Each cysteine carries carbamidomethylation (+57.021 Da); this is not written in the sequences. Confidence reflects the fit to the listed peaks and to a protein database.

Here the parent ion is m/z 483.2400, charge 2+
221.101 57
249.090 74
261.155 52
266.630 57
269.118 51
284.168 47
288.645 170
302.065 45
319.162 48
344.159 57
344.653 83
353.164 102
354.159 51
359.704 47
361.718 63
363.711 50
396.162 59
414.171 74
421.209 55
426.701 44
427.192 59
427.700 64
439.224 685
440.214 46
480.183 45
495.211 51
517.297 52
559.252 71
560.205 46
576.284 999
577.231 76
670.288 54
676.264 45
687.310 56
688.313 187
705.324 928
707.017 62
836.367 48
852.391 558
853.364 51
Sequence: LFEHYTR
Estimated confidence: 95%
Formula: C45H64N12O12; Calculated monoisotopic mass: 964.4767 Da; Mass error: -11.6 ppm; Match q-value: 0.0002; Precursor neutral mass: 964.465 Da; Order taken from the database: Y5-R7
Ions assigned:
- 576.284: y4
- 705.324: y5
- 439.224: y3
- 852.391: y6
- 288.645: y4++
- 353.164: y5++
- 344.653: y5-NH3++
- 577.231: internal-FEHY
- 414.171: internal-FEH
- 559.252: y4-NH3
- 396.162: internal-FEH-H2O
- 344.159: y5-H2O++
- 687.310: y5-H2O
- 421.209: y3-H2O
- 261.155: b2
- 426.701: y6++

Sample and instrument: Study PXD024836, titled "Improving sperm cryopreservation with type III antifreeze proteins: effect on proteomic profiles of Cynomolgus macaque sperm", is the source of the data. Conditions of this sample: organism: Macaca fascicularis; material: sperm. The protease used was trypsin. Acquisition instrument: timsTOF Pro.